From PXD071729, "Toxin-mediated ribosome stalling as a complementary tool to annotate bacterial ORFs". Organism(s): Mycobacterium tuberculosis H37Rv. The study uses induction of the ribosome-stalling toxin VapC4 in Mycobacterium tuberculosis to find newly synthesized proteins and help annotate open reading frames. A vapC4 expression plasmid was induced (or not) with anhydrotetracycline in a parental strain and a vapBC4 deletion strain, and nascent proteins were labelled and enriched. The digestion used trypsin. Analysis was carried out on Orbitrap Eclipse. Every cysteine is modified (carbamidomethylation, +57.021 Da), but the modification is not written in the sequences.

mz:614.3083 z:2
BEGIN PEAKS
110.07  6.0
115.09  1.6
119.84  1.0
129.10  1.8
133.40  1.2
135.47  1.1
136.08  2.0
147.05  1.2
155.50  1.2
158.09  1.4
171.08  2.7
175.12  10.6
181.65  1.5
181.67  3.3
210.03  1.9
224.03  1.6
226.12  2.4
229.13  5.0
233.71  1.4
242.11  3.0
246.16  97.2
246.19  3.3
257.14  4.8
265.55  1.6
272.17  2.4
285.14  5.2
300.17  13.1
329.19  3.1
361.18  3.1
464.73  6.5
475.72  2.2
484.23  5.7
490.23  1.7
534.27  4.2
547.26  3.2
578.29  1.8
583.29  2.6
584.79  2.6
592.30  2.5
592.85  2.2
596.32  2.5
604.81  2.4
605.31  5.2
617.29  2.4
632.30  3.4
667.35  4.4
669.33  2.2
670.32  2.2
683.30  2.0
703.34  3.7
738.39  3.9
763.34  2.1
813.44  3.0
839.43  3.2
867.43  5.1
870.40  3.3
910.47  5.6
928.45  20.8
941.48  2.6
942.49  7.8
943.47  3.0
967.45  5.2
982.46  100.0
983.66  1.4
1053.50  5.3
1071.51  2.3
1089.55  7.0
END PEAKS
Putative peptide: [Acetyl]-TRPQAAAEDAR
Match confidence: firm, 99%
PTMs: acetylation on the N-terminus
Precursor error: +1.4 ppm
Cleavages seen: 8 of 10
Organism: Mycobacterium tuberculosis
Precursor neutral mass: 1226.602 Da
Labelled peaks:
158.09 → y1-NH3
175.12 → y1
226.12 → int(PQ)
229.13 → y2-NH3
246.16 → y2
272.17 → a2
300.17 → b2
361.18 → y3
464.73 → y9++
490.23 → y4
534.27 → y10-NH3++
596.32 → b5
605.31 → precursor-H2O++
632.30 → y6
667.35 → b6
703.34 → y7
738.39 → b7
867.43 → b8
928.45 → y9
982.46 → b9
1053.50 → b10